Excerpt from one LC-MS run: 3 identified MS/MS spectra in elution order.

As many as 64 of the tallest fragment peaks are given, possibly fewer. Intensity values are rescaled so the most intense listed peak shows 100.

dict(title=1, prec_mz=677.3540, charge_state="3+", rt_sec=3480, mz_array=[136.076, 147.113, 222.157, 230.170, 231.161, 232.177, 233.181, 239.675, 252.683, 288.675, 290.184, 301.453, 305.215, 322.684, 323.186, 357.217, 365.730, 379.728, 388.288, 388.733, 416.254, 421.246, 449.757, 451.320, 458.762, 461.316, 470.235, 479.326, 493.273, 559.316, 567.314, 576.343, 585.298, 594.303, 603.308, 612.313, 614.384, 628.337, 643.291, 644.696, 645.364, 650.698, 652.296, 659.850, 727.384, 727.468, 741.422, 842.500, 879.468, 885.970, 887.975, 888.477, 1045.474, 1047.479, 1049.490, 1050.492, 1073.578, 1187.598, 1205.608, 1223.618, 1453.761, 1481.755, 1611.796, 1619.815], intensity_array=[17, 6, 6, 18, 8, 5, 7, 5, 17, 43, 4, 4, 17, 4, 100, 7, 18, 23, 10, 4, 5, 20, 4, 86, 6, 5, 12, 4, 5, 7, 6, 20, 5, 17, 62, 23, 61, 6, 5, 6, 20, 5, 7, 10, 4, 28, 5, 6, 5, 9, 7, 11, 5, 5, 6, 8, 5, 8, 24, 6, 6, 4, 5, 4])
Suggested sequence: [+304.2071]-RDS[+79.9663]LTGSSDLYK[+304.2071]
Probability: 99%
Modifications: a TMTpro tag on the N-terminus, phosphorylation on S3 and a TMTpro tag on K12 | Precursor mass error: +1.2 ppm | Bonds covered: 7 of 11 | Protein's organism: Mus musculus
Fragment annotation: {"136.08": "imm Y", "231.16": "b1++", "288.68": "b2++", "305.22": "tag ion", "323.19": "b3-H3PO4++", "379.73": "b4-H3PO4++", "451.32": "y1", "458.76": "b6-H3PO4++", "461.32": "b1", "470.24": "b5-H2O++", "559.32": "b2-NH3", "576.34": "b2", "603.31": "b9-H3PO4++", "614.38": "y2", "643.29": "b9-H2O++", "644.70": "precursor-H3PO4+++", "645.36": "b3-H3PO4", "652.30": "b9++", "659.85": "b10-H3PO4++", "727.47": "y3", "842.50": "y4", "1073.58": "y7", "1205.61": "b9-H3PO4", "1481.76": "b11-H3PO4"}

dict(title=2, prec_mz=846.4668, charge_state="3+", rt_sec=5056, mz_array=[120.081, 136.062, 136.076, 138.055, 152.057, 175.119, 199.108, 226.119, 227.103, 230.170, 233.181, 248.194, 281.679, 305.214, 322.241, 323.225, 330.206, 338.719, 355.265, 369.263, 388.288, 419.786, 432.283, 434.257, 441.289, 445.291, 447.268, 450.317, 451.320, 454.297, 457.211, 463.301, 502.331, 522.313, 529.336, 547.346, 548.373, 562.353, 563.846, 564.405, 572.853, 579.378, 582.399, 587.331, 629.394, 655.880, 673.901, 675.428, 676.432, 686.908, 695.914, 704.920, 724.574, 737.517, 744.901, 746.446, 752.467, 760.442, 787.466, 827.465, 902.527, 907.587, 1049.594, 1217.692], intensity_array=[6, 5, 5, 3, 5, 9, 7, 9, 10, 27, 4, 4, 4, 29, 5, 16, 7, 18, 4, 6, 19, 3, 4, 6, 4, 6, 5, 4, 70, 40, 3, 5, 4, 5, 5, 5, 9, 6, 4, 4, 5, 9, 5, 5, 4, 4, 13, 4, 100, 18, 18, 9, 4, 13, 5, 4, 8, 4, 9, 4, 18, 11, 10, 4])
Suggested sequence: [+304.2071]-K[+304.2071]TS[+79.9663]PASLDFPEPQK[+304.2071]
Probability: 90%
Lower-ranked matches: [+304.2071]-K[+304.2071]TSPAS[+79.9663]LDFPEPQK[+304.2071] [5%]
The fragments leave the site open.
Modifications: a TMTpro tag on the N-terminus, a TMTpro tag on K1, phosphorylation on S3 and a TMTpro tag on K14 | Precursor mass error: +1.0 ppm | Bonds covered: 8 of 13 | Protein's organism: Mus musculus
Fragment annotation, taking the likeliest candidate: {"120.08": "imm F", "199.11": "internal PE-CO", "226.12": "internal PQ", "227.10": "internal PE", "281.68": "y2-NH3++", "305.21": "tag ion", "330.21": "y3-NH3++", "338.72": "y3++", "369.26": "b1++", "419.79": "b2++", "451.32": "y1", "454.30": "b3-H3PO4++", "562.35": "y2-NH3", "579.38": "y2", "587.33": "b5++", "676.43": "y3", "695.91": "b8-H3PO4++", "737.52": "b1", "744.90": "b8++", "787.47": "y4-H2O", "902.53": "y5", "907.59": "b3-H3PO4", "1049.59": "y6"}

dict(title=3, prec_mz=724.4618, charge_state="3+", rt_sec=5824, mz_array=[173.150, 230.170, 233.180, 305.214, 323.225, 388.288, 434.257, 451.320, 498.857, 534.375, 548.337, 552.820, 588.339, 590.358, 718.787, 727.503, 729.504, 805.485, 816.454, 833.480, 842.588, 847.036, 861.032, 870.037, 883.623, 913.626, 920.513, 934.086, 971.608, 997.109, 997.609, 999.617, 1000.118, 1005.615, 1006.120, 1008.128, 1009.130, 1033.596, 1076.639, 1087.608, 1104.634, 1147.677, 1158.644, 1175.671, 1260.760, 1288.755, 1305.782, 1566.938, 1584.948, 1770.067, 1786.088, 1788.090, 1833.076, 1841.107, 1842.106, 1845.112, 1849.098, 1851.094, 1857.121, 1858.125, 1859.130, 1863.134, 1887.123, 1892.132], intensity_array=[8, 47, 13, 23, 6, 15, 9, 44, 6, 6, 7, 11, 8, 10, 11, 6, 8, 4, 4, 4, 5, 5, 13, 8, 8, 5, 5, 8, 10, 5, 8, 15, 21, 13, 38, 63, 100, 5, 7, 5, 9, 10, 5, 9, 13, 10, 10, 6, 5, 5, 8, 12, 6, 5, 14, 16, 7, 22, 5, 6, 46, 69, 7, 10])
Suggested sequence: [+304.2071]-ERSGVSLAALK[+304.2071]K[+304.2071]
Probability: 99%
Modifications: a TMTpro tag on the N-terminus, a TMTpro tag on K11 and a TMTpro tag on K12 | Precursor mass error: +0.8 ppm | Bonds covered: 9 of 11
Fragment annotation: {"305.21": "tag ion", "434.26": "b1", "451.32": "y1", "498.86": "y3++", "534.38": "y4++", "552.82": "b8++", "588.34": "b9++", "590.36": "b2", "718.79": "precursor-NH3+++", "805.49": "a5", "816.45": "b5-NH3", "833.48": "b5", "861.03": "b11++", "883.62": "y2", "920.51": "b6", "1033.60": "b7", "1076.64": "a8", "1087.61": "b8-NH3", "1104.63": "b8", "1147.68": "a9", "1158.64": "b9-NH3", "1175.67": "b9", "1260.76": "a10", "1288.76": "b10"}

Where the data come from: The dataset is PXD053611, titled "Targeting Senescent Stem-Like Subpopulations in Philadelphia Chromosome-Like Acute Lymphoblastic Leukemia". Sample source (organism): Mus musculus. Cells were lysed, digested, desalted and labelled with TMT16, then pooled. The pool was separated by high-pH HPLC into 40 fractions concatenated to 20. Phosphopeptides were enriched with TiO2 and analysed on a Q Exactive HF. Sample conditions: run type: fraction series; material: leukemia cells from xenograft; health: CRLF2-rearranged Ph-like B-cell acute lymphoblastic leukemia; treatment: ruxolitinib in vivo; extract: TiO2 phosphopeptide enrichment; mixed channels: ruxolitinib 0, 3, 7, 28, 56 days in two xenograft models; fraction: 20. Cleaved with trypsin. The mass spectrometer used was Q Exactive HF, with HCD as the fragmentation method.